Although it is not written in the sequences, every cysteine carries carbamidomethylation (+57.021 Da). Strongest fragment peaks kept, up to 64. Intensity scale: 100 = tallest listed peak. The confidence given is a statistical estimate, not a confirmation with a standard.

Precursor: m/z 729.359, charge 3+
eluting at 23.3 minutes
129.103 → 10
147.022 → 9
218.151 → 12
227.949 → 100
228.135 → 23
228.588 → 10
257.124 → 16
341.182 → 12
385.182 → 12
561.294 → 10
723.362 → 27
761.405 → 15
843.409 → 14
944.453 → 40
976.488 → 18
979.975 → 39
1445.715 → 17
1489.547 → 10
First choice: GAVAGQQEPDKESGATVDEVAK
Conf.: 90%
Modifications: none; Elemental formula: C90H148N26O37; Theoretical neutral mass: 2185.0499 Da; Share of listed intensity explained: 67%; Backbone bonds with an ion: 7 of 21; Protein: Methionine aminopeptidase 2 (METAP2, G5C0T5); Protein positions: 85-106; Taxon: Heterocephalus glaber; Measured neutral mass: 2185.055 Da; Residues the ladder does not order: G1-V3, G5-E8, P9-E12, S13-A15, T16-V17, D18-V20, A21-K22
Peak labels: 218.15 y2; 561.29 y5; 761.41 y7; 976.49 y10; 1445.72 y14; 723.36 y14++; 944.45 y18++; 979.98 y19++; 228.14 b3; 129.10 y1-H2O; 843.41 y16-NH3++; 257.12 internal QQ; 341.18 internal PDK; 385.18 internal AGQQ

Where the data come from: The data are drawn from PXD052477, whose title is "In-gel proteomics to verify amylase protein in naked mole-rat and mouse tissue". Species in the dataset: Mus musculus and Heterocephalus glaber. Sample conditions: extract: in-gel tryptic digest. Digestion protease: trypsin. MS2 spectra: HCD, acquired on Orbitrap Exploris 480.